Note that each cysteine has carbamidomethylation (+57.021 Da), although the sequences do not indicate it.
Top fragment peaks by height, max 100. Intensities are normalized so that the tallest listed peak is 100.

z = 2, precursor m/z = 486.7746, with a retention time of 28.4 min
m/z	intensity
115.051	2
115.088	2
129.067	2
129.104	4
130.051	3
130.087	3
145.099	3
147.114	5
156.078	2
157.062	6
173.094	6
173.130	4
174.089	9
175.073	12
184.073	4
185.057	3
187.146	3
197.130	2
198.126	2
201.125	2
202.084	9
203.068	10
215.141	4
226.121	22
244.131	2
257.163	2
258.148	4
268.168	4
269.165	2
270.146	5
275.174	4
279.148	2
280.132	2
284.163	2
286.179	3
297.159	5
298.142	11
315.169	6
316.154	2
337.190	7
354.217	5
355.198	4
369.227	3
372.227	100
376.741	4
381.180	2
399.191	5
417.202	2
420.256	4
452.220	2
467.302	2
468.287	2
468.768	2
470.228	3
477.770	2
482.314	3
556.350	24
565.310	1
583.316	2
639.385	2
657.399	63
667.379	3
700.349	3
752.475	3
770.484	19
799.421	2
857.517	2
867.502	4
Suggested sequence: N(deam)SLTALPQK (99%)
Formula: C42H73N11O15
Theoretical neutral mass: 971.5288 Da
Mass error: +6.0 ppm
Matched intensity: 79%
Cleavages seen: 7 of 8
Measured neutral mass: 971.535 Da
Order taken from the database: A5-L6
Annotation:
mz,ion
372.227,y3
657.399,y6
556.350,y5
226.121,internal PQ
770.484,y7
175.073,a2
298.142,b3-18
203.068,b2
173.094,internal TA
147.114,y1
354.217,y3-18
399.191,b4-18
420.256,y8-18^2
129.104,y1-18
173.130,internal SL-28
355.198,y3-17
258.148,y2-17
268.168,internal LTA-18
376.741,y7-18^2
275.174,y2
215.141,internal LT
185.057,b2-18
470.228,b5-18
752.475,y7-18
187.146,internal LT-28
286.179,internal LTA
145.099,internal TA-28
130.087,y1-17
197.130,internal LT-18
583.316,b6-18
477.770,parent-18^2
257.163,y2-18
417.202,b4
198.126,internal PQ-28
468.287,y4-17
857.517,y8
467.302,y4-18
316.154,b3
639.385,y6-18
201.125,internal SL

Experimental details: The sample was obtained from Homo sapiens. The digesting enzyme was trypsin. Peptides were fragmented with HCD.